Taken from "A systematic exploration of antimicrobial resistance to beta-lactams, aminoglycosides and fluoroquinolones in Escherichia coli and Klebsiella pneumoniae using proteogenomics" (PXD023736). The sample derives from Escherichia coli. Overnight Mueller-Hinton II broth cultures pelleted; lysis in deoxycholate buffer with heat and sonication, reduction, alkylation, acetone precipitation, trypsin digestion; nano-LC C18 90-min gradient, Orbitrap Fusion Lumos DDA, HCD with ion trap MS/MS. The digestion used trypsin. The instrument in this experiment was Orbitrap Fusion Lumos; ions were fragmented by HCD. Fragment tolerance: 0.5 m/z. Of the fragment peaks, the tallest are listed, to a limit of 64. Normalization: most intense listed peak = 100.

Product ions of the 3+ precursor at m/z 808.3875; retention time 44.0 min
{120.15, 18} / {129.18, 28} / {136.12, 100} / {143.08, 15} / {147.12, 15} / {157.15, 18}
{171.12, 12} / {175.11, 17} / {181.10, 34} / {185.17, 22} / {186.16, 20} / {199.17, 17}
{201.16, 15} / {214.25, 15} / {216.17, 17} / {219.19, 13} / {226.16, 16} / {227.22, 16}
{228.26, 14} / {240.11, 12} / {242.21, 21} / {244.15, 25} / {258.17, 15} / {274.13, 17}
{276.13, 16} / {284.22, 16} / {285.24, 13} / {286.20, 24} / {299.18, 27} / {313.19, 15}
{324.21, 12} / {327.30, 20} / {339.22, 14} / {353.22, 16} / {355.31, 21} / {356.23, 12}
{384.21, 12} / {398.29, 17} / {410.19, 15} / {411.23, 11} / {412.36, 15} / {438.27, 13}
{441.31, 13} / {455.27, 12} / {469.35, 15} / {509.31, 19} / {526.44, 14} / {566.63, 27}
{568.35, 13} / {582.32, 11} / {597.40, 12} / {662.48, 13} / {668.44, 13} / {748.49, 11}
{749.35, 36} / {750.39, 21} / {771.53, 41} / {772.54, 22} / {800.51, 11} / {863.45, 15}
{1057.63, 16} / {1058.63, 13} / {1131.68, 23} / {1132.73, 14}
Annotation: no ion series assigned
Interpretation: none found
Precursor neutral mass: 2422.141 Da